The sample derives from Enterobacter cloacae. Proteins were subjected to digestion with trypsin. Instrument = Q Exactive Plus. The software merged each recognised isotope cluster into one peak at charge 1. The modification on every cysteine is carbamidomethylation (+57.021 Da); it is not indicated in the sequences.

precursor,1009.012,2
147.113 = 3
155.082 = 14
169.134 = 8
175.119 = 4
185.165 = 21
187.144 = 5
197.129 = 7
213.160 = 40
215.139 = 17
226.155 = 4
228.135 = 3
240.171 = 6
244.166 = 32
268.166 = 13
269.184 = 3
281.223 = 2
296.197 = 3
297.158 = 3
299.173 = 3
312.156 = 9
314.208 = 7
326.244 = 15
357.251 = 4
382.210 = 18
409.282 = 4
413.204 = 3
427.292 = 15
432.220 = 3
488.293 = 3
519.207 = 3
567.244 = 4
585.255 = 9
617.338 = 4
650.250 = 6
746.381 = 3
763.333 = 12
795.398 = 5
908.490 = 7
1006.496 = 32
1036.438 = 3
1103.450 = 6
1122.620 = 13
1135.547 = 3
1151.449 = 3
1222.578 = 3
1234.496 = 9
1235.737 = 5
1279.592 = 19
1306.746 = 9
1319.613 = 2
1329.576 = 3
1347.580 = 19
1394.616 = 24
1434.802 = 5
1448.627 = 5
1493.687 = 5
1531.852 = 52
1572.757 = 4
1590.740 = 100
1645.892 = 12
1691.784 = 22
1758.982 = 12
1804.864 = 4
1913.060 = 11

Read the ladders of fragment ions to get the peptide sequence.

The uncharged mass of the precursor at m/z 1009.012 (2+) is 2016.009 Da.

y series from the C-terminal end, starting value H2O + H+ (19.018):
y1 147.113: +128.095 = K
y2 244.166: +97.053 = P
y3 357.251: +113.085 = L/I
y4 488.293: +131.042 = M
y5 617.338: +129.045 = E
y6 746.381: +129.043 = E
y8 1006.496: +260.115 = a gap that may be L/I + M(+15.99), or P + Y (this step gives no order)
y9 1135.547: +129.051 = E
y10 1222.578: +87.031 = S
y11 1279.592: +57.014 = G
y12 1394.616: +115.024 = D
y13 1493.687: +99.071 = V
y14 1590.740: +97.053 = P
y15 1691.784: +101.044 = T
y16 1804.864: +113.080 = L/I
From the end of the y ladder to the whole peptide (MH+): 212.15 = a gap that may be L/I + V (this step gives no order)

b ions: N-terminus first, starting mass one proton (1.007):
b2 213.160: +212.153 = a gap that may be L/I + V (this step gives no order)
b3 326.244: +113.084 = L/I
b4 427.292: +101.048 = T

So far the sequence reads <gap 212.153>LTPVDGSE<gap 260.115>EEMLPK, with masses in place of the unread parts. Any L could be I.

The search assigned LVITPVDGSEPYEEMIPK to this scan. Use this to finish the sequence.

- LV: calculated 212.152, observed 212.153
- PY: calculated 260.116, observed 260.115
Its calculated mass is 2016.013 Da, and the precursor gives 2016.009.

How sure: 99%
Labelled peaks: 147.11 [y1] | 169.13 [internal-PV-CO] | 185.17 [a2] | 187.14 [internal-IT-CO] | 197.13 [internal-PV] | 213.16 [b2] | 215.14 [internal-IT] | 226.16 [y2-H2O] | 244.17 [y2] | 296.20 [internal-VIT-H2O] | 312.16 [internal-PVD] | 314.21 [internal-VIT] | 326.24 [b3] | 357.25 [y3] | 409.28 [b4-H2O] | 413.20 [internal-TPVD] | 427.29 [b4] | 488.29 [y4] | 519.21 [internal-EPYE] | 585.26 [internal-PVDGSE] | 617.34 [y5] | 650.25 [internal-PYEEM] | 746.38 [y6] | 763.33 [internal-PYEEMI] | 1006.50 [y8] | 1135.55 [y9] | 1222.58 [y10] | 1279.59 [y11] | 1394.62 [y12] | 1493.69 [y13] | 1590.74 [y14] | 1691.78 [y15] | 1804.86 [y16]